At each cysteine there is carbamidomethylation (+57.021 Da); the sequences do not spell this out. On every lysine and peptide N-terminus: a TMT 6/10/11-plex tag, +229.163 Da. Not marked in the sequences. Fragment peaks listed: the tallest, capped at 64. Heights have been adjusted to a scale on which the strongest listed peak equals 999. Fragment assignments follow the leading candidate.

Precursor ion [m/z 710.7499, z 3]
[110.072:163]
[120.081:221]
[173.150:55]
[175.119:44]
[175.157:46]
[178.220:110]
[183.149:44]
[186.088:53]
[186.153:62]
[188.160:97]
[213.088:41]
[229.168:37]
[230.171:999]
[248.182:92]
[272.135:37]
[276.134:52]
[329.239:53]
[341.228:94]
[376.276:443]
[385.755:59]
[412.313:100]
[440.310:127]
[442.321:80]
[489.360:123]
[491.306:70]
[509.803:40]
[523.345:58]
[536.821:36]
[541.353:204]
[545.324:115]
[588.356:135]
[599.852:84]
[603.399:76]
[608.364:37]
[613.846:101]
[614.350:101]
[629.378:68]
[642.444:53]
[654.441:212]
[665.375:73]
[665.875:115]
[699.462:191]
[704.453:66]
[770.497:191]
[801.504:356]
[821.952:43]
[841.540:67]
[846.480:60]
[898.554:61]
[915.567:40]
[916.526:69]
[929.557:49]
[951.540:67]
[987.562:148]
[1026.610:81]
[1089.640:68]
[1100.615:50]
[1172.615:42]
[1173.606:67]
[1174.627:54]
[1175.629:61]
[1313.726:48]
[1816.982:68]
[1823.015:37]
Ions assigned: [(376.276, "y1"), (489.360, "y2"), (603.399, "y3"), (704.453, "y4"), (916.526, "y6"), (536.821, "y7^2"), (440.310, "b2"), (541.353, "b3"), (654.441, "b4"), (801.504, "b5"), (929.557, "b6"), (665.375, "b9^2"), (523.345, "b3-18"), (412.313, "a2"), (120.081, "F immonium"), (230.171, "cleaved tag"), (665.875, "b9^2+i")]
Best match: PITIFQERDPTNIK (99%)
Elemental formula: C91[13C]8H162N22[15N]2O27; Precursor error: +1.3 ppm; Share of listed intensity explained: 49%; Bond coverage: 12 of 13; Observed mass: 2129.228 Da; Order taken from the database: P1-I2

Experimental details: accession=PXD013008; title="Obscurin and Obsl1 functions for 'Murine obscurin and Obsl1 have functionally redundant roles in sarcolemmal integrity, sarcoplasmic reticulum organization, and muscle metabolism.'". Species sampled: Mus musculus. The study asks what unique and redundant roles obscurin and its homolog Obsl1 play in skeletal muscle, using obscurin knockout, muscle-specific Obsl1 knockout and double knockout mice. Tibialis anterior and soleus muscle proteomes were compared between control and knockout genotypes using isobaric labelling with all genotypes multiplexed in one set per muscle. Recorded for this sample: run type: fraction series; material: soleus muscle. Proteins were subjected to digestion with trypsin. Instrument used: LTQ Orbitrap Elite. Fragmentation used: HCD.